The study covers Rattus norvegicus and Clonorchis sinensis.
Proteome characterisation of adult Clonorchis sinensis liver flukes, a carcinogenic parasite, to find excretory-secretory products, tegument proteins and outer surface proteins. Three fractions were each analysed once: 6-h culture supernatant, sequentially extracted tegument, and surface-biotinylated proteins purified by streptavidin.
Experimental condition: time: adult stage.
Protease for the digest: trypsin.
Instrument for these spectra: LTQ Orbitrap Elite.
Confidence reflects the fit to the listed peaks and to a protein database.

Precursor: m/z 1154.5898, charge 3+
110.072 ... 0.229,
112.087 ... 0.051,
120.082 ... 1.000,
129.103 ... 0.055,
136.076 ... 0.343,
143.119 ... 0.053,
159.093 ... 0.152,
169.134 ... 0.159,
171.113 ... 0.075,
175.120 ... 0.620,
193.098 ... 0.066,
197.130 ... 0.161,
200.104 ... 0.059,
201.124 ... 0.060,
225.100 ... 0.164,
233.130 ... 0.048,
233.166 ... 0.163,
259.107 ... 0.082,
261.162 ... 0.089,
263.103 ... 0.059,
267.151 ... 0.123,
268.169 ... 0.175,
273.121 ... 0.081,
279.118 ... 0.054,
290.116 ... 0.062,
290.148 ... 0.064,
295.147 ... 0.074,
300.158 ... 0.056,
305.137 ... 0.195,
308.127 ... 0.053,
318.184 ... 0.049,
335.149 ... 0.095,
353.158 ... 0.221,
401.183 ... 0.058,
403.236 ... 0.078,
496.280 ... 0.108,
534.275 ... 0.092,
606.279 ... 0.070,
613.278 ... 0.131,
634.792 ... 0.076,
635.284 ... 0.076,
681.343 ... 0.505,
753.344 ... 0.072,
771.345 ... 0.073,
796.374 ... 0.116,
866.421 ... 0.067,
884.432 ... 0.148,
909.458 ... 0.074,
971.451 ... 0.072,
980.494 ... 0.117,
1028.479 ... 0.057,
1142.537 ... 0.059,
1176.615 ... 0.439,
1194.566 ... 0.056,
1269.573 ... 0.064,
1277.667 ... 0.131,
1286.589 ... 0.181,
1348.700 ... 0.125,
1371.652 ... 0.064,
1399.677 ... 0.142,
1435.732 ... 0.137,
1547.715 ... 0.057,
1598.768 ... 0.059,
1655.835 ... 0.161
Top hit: HSQPYGTLSGNSGLFFIGYSATPVALDFMLDR, secure, 99%
Mods: none; Chemical formula: C158H233N39O47S; Calculated monoisotopic mass: 3460.6762 Da; Residues the ladder does not order: H1-S2, P4-Y5, G6-T7, S9-G10, S12-G13, F15-I17, G18-Y19, P23-V24
Ion assignments:
y(1) 175.120
y(2) 290.148
y(3) 403.236
y(4) 534.275
y(5) 681.343
y(6) 796.374
y(7) 909.458
y(8) 980.494
y(10) 1176.615
y(11) 1277.667
y(12) 1348.700
y(13) 1435.732
y(15) 1655.835
b(2) 225.100
b(3) 353.158
b(5) 613.278
b(7) 771.345
b(8) 884.432
b(10) 1028.479
b(11) 1142.537
b(13) 1286.589
b(14) 1399.677
y(2)-NH3 273.121
b(3)-H2O 335.149
b(7)-H2O 753.344
b(8)-H2O 866.421
b(12)-H2O 2+ 606.279
b(13)-NH3 1269.573
b(13)-H2O 2+ 634.792
b(13)-NH3 2+ 635.284
int. GL-CO 143.119
int. PV-CO 169.134
int. GL 171.113
int. PV 197.130
int. LS 201.124
int. LF-CO 233.166
int. SGN 259.107
int. LF 261.162
int. DF 263.103
int. FF-CO 267.151
int. PVA 268.169
int. FM 279.118
int. GYS-H2O 290.116
int. FF 295.147
int. ALD 300.158
int. GYS 308.127
int. GLF 318.184
int. PVALD 496.280
imm. H 110.072
imm. R-NH3 112.087
imm. F 120.082
imm. Y 136.076